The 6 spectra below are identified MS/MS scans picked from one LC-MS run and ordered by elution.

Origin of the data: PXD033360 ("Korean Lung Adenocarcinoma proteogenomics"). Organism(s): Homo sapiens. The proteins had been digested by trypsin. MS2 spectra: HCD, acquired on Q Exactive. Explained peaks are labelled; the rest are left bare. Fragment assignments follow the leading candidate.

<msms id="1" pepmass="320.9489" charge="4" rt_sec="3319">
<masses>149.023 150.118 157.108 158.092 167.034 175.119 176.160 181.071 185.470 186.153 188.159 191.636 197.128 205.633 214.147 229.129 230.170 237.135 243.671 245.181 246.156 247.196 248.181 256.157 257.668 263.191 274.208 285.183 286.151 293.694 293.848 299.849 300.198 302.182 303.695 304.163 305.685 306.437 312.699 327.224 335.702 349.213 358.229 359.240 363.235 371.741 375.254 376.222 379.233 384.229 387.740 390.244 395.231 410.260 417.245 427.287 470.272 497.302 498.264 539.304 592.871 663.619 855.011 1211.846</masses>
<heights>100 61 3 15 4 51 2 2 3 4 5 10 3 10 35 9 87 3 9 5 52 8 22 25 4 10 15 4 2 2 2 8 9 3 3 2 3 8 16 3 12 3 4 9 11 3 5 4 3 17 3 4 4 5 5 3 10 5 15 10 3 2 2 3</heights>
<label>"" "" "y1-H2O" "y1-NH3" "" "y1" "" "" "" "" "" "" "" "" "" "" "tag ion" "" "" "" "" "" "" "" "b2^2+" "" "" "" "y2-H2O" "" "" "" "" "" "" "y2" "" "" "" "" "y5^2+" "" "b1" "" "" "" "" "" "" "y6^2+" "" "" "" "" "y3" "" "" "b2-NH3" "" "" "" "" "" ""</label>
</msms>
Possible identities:
#1 [TMT6plex]-QRPPRLER (confidence 99%)
Error: -0.9 ppm
Explained intensity: 27%
Precursor neutral mass: 1279.766 Da

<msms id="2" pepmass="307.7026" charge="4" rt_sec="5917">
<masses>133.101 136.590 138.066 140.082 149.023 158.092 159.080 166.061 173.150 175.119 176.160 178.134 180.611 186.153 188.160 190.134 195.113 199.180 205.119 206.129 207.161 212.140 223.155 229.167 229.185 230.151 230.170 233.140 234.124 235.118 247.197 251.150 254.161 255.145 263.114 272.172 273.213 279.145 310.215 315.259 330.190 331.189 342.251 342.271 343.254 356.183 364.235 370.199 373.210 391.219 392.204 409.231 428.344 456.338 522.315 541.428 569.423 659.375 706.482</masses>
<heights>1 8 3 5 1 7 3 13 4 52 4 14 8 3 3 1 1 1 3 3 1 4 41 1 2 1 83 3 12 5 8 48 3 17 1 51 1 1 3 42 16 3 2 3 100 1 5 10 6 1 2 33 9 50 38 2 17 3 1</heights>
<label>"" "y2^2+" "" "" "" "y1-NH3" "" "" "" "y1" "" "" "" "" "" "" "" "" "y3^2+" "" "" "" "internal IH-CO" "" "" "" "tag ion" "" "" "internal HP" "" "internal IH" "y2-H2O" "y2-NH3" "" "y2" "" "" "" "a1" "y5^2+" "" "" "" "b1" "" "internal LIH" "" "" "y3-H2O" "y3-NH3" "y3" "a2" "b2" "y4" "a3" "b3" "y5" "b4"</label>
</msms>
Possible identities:
#1 [TMT6plex]-LLIHLHPR (confidence 99%)
Error: -0.1 ppm
Explained intensity: 83%
Precursor neutral mass: 1226.781 Da

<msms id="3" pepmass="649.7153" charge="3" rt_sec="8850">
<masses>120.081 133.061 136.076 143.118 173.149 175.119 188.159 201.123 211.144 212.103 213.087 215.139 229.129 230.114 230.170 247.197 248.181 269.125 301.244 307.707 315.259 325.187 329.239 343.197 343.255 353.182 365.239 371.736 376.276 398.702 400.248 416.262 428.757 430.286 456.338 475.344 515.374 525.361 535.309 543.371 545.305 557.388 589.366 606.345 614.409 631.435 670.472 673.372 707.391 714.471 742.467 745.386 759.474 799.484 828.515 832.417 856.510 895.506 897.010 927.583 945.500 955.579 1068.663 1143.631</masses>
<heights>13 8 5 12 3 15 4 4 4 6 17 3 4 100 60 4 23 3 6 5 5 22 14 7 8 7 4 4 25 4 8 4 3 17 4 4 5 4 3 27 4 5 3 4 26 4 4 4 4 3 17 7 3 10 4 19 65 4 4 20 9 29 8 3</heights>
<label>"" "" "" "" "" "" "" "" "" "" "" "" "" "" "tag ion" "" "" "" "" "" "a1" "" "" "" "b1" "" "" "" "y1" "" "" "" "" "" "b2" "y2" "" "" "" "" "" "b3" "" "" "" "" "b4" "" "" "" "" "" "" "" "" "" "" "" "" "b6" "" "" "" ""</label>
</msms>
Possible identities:
#1 [TMT6plex]-IITLQEEMERVK[TMT6plex] (confidence 99%)
Error: -1.8 ppm
Explained intensity: 18%
Precursor neutral mass: 1946.124 Da

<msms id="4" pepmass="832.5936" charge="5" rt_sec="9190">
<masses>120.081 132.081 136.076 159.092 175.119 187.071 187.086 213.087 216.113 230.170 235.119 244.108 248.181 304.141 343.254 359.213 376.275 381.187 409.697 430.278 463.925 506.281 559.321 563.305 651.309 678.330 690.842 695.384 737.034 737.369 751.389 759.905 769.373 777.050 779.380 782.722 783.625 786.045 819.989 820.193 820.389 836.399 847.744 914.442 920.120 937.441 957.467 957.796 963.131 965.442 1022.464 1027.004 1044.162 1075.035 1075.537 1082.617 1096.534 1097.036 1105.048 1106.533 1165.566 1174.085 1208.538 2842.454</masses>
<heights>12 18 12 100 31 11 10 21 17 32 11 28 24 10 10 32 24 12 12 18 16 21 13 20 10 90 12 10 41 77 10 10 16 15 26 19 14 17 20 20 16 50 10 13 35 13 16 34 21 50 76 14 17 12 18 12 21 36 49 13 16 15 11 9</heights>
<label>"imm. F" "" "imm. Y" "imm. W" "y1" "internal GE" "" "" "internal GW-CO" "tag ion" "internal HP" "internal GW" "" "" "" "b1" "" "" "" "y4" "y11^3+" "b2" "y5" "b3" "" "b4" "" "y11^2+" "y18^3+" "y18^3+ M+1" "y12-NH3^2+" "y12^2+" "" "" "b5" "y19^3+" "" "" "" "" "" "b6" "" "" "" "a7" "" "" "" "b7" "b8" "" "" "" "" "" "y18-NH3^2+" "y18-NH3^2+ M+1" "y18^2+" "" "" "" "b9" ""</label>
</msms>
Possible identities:
#1 [TMT6plex]-EFGDTGEGWETVEM[Oxidation]HPAYTEEELRRFEEELAAR (confidence 99%)
Error: +4.8 ppm
Explained intensity: 64%
Precursor neutral mass: 4157.932 Da

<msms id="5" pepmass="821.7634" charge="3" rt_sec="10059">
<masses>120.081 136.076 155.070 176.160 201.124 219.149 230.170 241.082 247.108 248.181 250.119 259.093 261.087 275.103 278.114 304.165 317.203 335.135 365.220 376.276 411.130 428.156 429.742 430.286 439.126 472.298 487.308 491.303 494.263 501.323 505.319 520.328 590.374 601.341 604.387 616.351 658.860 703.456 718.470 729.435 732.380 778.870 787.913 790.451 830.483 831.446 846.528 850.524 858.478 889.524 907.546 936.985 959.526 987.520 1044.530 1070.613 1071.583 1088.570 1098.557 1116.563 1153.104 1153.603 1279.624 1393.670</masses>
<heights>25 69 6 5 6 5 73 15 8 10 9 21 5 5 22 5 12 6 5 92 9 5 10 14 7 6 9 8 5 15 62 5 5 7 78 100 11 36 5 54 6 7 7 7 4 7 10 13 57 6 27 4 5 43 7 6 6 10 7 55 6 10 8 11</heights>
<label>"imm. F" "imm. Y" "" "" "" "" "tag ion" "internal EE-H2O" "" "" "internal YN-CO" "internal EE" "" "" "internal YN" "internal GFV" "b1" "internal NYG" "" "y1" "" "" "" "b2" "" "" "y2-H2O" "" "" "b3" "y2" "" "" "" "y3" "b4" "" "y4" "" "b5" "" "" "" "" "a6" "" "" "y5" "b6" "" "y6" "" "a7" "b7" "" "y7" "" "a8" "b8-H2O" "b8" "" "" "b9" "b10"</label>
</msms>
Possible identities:
#1 [TMT6plex]-SLADIEEEYNYGFVVEK[TMT6plex] (confidence 99%)
Error: +2.5 ppm
Explained intensity: 81%
Precursor neutral mass: 2462.268 Da
Likely co-fragmented peptide: [TMT6plex]-LEEMVTRLDQEVAEVDK[TMT6plex], 3+, precursor 821.45. Ions: b2 472.298, y2 491.303, y3 590.374, b3 601.341, b4 732.380, y5 790.451, b5 831.446, y6 889.524

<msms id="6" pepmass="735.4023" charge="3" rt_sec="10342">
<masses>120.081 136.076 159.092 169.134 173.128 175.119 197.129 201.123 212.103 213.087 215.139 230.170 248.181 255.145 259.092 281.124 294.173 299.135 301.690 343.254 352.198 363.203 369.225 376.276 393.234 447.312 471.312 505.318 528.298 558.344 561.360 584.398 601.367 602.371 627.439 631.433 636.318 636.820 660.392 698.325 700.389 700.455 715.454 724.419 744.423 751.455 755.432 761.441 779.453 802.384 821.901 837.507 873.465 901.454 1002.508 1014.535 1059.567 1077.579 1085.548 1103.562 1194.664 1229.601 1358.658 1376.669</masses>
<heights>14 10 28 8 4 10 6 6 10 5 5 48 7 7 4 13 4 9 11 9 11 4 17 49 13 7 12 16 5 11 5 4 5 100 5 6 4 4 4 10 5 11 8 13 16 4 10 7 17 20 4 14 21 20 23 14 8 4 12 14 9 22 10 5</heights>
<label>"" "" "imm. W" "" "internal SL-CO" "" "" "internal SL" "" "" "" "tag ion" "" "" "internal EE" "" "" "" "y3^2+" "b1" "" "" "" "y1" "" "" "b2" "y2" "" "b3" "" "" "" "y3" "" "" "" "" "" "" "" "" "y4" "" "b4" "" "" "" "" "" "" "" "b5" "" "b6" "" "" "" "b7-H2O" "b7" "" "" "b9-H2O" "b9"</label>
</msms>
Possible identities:
#1 [TMT6plex]-LQSWEETWSLIPEK[TMT6plex] (confidence 99%)
Error: -3.6 ppm
Explained intensity: 51%
Precursor neutral mass: 2203.185 Da